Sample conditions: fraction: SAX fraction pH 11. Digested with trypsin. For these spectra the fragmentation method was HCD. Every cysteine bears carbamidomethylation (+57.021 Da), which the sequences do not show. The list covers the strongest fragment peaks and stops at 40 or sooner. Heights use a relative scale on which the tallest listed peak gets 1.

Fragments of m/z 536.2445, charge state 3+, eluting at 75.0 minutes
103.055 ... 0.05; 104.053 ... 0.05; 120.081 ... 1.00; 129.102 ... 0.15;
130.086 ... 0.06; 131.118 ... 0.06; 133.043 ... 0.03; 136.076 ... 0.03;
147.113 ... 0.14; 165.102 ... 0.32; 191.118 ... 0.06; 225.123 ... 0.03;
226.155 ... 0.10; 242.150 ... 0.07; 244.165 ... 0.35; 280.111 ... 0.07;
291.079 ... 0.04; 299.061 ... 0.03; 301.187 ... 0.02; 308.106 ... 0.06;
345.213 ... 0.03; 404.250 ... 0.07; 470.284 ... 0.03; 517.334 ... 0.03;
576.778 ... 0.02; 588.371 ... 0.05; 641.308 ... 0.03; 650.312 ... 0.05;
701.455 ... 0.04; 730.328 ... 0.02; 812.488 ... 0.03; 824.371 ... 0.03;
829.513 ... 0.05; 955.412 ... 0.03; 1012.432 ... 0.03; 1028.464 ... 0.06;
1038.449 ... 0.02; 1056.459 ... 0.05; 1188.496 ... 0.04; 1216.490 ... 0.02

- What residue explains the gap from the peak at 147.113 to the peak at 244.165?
  A difference of 97.052 is observed; it matches proline (P), residue mass 97.053.

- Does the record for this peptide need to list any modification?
  None.

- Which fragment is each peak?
  y1 +K 147.113 | y2 +P 244.165 | y3 +T 345.213 | y10 2+ 576.778 | y11 2+ +F 650.312 | y12 2+ +C 730.328 | b2 +FC 308.106 | y1-H2O 129.102 | y1-NH3 130.086 | y2-H2O 226.155 | y11-H2O 2+ 641.308 | a2 280.111 | imm(M) 104.053 | imm(F) 120.081 | imm(C(cam)) 133.043

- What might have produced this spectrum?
  FCFSNRMSTMTPK - 99%

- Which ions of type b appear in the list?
  b2.